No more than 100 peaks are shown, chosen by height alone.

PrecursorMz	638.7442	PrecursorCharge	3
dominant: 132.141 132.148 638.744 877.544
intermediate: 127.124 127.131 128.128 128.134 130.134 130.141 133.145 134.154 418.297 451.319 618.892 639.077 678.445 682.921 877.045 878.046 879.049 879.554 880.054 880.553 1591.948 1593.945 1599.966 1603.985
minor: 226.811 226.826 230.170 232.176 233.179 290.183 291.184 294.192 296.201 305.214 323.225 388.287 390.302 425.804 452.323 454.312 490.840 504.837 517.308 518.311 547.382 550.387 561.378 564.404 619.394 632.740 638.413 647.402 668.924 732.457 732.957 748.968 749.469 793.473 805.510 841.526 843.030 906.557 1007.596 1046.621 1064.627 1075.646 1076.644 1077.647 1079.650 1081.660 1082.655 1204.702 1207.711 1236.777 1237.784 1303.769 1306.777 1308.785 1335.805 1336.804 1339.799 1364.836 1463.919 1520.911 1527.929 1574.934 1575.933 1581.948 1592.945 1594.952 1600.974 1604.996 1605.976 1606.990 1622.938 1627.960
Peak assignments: 638.744: parent 3+ | 132.148: reporter | 132.141: reporter | 130.134: reporter | 133.145: reporter | 130.141: reporter | 639.077: parent 3+ M+1 | 128.134: reporter | 127.131: reporter | 678.445: y4 | 128.128: reporter | 618.892: b6 2+ | 127.124: reporter | 134.154: reporter | 451.319: y1 | 682.921: b8 2+ | 418.297: b1 | 550.387: y2 | 793.473: y5 | 1064.627: y8 | 732.457: b9 2+ | 748.968: y9 2+ | 504.837: b4 2+ | 305.214: intact tag | 647.402: b7 2+ | 619.394: b6 2+ M+1 | 632.740: parent-H2O 3+ | 1236.777: b6 | 390.302: a1 | 561.378: b5 2+ | 425.804: b2 2+ | 906.557: y6 | 1364.836: b8 | 454.312: b3 2+ | 1007.596: y7 | 749.469: y9 2+ M+1 | 1046.621: y8-H2O | 452.323: y1 M+1 | 1237.784: b6 M+1 | 732.957: b9 2+ M+1
Peptide: (+304.21)-IK(+304.21)GTLDGAVK(+304.21) (confident)
Elemental formula: C68[13C]21H155N15[15N]6O23; Theoretical neutral mass: 1913.2131 Da; Matched intensity: 62%; Bond coverage: 9 of 9; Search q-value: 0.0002; Protein match: Thioredoxin reductase (trxB, Q6MQT7); Residues: 221-230; Measured neutral mass: 1913.211 Da

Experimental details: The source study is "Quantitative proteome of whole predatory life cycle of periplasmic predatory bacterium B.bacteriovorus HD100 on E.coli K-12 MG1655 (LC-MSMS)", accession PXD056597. Source organism: Bdellovibrio bacteriovorus HD100. Conditions of this sample: strain: HD100 and K-12 MG1655; material: cell pellet; genotype: wild type; medium: Ca/HEPES buffer. Cleavage enzyme: trypsin. MS instrument: Orbitrap Fusion Lumos.